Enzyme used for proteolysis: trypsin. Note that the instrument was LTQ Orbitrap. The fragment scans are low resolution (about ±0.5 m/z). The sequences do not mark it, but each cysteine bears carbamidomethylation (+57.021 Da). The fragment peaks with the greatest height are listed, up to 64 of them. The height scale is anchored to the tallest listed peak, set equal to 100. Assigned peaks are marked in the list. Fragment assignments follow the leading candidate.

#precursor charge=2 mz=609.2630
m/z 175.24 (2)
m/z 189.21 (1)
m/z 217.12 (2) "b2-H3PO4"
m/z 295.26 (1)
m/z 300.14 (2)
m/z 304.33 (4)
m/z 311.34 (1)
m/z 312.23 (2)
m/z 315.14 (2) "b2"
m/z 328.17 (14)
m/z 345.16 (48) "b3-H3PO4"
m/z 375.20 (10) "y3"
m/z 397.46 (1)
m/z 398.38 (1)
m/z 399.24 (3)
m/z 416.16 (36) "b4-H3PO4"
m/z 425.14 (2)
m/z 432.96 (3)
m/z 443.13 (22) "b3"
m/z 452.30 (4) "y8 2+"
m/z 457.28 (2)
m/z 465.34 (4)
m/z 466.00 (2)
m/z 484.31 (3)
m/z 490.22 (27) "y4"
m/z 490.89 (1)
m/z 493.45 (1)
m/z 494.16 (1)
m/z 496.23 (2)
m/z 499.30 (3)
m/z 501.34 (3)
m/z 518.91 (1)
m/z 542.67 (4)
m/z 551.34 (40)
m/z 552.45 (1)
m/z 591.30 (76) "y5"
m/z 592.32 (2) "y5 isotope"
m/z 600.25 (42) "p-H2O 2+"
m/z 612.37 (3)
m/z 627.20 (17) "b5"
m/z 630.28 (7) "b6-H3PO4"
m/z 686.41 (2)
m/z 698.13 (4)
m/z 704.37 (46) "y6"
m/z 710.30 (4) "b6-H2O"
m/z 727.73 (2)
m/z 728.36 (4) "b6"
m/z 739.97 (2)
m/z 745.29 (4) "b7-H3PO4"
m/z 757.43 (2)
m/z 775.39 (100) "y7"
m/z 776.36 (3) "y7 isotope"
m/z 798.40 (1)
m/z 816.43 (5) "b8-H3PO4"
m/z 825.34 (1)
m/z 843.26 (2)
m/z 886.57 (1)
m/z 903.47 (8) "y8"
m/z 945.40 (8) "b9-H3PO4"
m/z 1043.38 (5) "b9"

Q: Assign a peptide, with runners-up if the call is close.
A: S(ph)FQALTDAER - near certain, 99%